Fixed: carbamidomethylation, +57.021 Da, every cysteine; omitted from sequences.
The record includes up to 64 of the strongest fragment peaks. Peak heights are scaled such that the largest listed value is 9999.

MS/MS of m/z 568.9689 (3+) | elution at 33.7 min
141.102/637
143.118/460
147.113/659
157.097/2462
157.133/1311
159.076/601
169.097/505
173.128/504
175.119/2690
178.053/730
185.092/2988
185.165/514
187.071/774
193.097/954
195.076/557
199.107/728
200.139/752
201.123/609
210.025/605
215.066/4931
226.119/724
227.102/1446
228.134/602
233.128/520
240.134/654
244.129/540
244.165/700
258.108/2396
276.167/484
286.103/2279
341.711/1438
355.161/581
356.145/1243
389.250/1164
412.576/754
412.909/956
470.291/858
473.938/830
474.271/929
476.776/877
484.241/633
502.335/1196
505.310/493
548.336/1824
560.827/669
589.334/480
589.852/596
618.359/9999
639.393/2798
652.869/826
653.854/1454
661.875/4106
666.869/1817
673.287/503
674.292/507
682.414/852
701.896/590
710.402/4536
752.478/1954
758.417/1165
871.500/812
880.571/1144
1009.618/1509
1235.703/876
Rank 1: [Acetyl]-GDAPSPEEKLHLITR (99%)
Molecular formula: C74H121N21O25
Calculated mass: 1703.8842 Da
Bond coverage: 12 of 14
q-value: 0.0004
Observed mass: 1703.885 Da
Annotated peaks:
  175.119 y1
  276.167 y2
  389.250 y3
  502.335 y4
  639.393 y5
  752.478 y6
  880.571 y7
  1009.618 y8
  505.310 y8 2+
  1235.703 y10
  618.359 y10 2+
  661.875 y11 2+
  710.402 y12 2+
  473.938 y12 3+
  215.066 b2
  286.103 b3
  560.827 y9-H2O 2+
  652.869 y11-H2O 2+
  187.071 a2
  258.108 a3
  141.102 int(AP-CO)
  157.097 int(PS-CO)
  169.097 int(AP)
  185.092 int(PS)
  199.107 int(PE-CO)
  227.102 int(PE)
  356.145 int(PEE)
  484.241 int(PEEK)
  474.271 y12 3+ isotope

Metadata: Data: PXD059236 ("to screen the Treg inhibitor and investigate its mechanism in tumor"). Organism(s): Homo sapiens. The sample: strain: HEK293T expressing RUNX1-Clu-Myc; genotype: overexpression of RUNX1-Clu-Myc; treatment: MG132 then Lanatoside C; dose: MG132 5 µM; time: MG132 1 h, then Lanatoside C 6 h. Proteins were digested with trypsin. Instrument: Orbitrap Fusion Lumos, HCD.